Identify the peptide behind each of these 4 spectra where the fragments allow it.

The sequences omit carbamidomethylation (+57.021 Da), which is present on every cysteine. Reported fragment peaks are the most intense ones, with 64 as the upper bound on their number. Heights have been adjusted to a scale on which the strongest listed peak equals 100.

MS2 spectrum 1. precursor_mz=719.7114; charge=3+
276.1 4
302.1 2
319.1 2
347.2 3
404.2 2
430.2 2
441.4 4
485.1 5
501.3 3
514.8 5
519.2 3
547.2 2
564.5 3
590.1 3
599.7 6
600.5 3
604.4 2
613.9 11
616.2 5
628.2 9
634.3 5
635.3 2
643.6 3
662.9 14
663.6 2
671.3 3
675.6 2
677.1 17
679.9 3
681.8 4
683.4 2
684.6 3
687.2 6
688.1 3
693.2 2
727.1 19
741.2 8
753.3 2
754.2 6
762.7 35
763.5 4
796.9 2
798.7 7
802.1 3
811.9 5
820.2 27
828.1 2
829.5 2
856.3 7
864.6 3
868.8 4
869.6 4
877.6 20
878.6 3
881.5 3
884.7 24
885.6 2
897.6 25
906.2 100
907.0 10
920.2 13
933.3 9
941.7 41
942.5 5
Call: AGFAGDDAPR(+0.98)AVFPSIVGRPR, 90%
Molecular formula: C96H149N29O28 | Calculated monoisotopic mass: 2156.1127 Da | Residues whose order the peaks leave open: A1-F3, P9-F13, P14-R21
Peak identities: {"b3": 276.1, "b4": 347.2, "b5": 404.2, "b6": 519.2, "b7-H2O": 616.2, "y18+++": 628.2, "b7": 634.3, "b7 iso1": 635.3, "y19+++ or a8": 677.1, "y13++": 727.1, "y14++": 762.7, "y15++": 820.2, "y16++": 877.6, "y8": 881.5, "y17++": 906.2, "y18++": 941.7}

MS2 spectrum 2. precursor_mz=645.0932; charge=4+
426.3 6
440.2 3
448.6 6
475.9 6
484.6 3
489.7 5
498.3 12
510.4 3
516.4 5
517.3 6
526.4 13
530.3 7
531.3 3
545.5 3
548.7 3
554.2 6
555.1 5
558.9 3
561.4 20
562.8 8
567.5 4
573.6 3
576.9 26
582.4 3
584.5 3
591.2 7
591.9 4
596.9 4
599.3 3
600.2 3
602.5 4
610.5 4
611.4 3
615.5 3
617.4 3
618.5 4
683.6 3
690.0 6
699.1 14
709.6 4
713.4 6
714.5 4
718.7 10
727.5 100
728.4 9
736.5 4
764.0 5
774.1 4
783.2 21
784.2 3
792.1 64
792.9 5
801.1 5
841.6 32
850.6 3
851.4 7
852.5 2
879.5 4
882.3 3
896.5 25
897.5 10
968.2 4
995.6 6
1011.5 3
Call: no confident match

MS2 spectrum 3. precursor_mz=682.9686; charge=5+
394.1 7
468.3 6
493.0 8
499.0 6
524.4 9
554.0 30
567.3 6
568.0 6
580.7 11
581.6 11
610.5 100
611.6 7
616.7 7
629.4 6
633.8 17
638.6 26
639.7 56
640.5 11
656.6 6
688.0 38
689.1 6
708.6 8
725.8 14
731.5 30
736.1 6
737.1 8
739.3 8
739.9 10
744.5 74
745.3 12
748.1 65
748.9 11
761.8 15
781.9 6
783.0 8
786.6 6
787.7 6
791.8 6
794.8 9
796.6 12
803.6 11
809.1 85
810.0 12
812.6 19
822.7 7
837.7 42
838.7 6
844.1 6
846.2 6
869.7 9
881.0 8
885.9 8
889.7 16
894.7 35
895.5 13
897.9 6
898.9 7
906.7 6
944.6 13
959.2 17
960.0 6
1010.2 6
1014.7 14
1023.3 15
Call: IQVRLGEHNIN(+0.98)VLEGNEQFIDAANIIKHPK, 50%; alternatively IQVRLGEHN(+0.98)INVLEGNEQFIDAANIIKHPK, 30%; alternatively IQ(+0.98)VRLGEHNINVLEGNEQFIDAANIIKHPK, 5%
The fragments leave the site open.
Source protein: trypsin (Try10, Q792Z1) | Protein positions: 69-98
Peak identities under the best match: {"b9++": 524.4, "y10++": 554.0, "b5": 610.5, "b5 iso1": 611.6, "b11++": 638.6, "b17+++": 639.7, "b12++": 688.0, "b19+++": 731.5, "b13++": 744.5, "y13++": 748.1, "b7": 796.6, "b14++": 809.1, "y14++": 812.6, "b15++": 837.7, "y15++": 869.7, "b16++": 894.7, "y16++": 897.9, "b17++": 959.2, "b18++": 1023.3}

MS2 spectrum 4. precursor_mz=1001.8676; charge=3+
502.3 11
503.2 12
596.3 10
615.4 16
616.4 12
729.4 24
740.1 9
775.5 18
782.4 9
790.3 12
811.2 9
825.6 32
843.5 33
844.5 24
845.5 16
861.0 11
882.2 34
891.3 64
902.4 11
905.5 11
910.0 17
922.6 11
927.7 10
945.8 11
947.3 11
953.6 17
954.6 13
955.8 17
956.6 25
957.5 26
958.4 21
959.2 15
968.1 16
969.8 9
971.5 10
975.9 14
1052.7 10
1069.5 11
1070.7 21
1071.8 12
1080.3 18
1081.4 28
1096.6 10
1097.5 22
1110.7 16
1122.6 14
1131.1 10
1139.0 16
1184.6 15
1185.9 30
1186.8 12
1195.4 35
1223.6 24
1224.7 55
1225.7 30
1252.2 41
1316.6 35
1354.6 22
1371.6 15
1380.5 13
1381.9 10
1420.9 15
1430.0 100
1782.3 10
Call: unassigned

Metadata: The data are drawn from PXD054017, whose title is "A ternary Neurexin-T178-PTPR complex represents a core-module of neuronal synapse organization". The study's record names Mus musculus and Rattus norvegicus. The protease here was trypsin. Dissociation method: CID. Fragment m/z values are accurate only to about 0.5.